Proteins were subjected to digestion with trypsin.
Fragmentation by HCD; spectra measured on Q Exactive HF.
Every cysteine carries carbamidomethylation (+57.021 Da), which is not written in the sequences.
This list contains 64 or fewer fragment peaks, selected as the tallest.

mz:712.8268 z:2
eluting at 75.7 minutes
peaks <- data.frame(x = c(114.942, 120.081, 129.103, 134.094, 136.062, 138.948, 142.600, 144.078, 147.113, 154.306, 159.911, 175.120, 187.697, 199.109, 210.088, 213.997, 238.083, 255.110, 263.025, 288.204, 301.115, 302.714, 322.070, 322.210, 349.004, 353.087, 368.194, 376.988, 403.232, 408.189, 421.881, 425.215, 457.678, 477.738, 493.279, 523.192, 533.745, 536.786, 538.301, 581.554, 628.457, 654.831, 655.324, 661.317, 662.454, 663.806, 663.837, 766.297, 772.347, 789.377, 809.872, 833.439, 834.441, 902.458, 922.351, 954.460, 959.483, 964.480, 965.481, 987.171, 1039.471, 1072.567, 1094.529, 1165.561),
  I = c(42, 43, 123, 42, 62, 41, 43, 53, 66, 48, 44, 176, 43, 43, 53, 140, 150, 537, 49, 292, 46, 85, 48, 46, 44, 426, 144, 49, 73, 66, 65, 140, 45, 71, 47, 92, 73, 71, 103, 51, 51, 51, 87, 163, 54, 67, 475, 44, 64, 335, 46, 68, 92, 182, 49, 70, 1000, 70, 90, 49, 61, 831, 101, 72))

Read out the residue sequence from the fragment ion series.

The precursor, m/z 712.8268 with charge state 2+, has neutral mass 1423.639 Da.

The y series is read from the C-terminus and starts from water plus a proton (19.018):
y1 175.120: +156.102 = R
y2 288.204: +113.084 = L/I
y3 403.232: +115.028 = D
y5 661.317: +258.085 = tentatively E + E
y6 789.377: +128.060 = Q
y7 902.458: +113.081 = L/I
y8 959.483: +57.025 = G
y9 1072.567: +113.084 = L/I
From the last y ion to the intact peptide (MH+): 352.08 = a stretch of undetermined residues

b ions: N-terminus first, starting mass one proton (1.007):
b 353.087: +352.080 = a stretch of undetermined residues
b 523.192: +170.105 = a gap (could be A + V, or G + L/I, in either order)

So far the sequence reads <352.080>LGLQ<258.085>DLR, with masses in place of the unread parts. Any L could be I.

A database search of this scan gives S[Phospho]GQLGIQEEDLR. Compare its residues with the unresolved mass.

S[Phospho]GQ weighs 352.078, for the gap of 352.080.
EE weighs 258.085, for the gap of 258.085.
The peptide's calculated mass is 1423.634 Da.

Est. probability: 99%
Ions assigned:
959.48  y8
1072.57  y9
255.11  b3-H3PO4
663.84  precursor-H3PO4 2+
353.09  b3
789.38  y6
288.20  y2
902.46  y7
175.12  y1
661.32  y5
368.19  b4-H3PO4
425.22  b5-H3PO4
538.30  b6-H3PO4
523.19  b5
403.23  y3
536.79  y9 2+
772.35  y6-NH3
1039.47  b10-H3PO4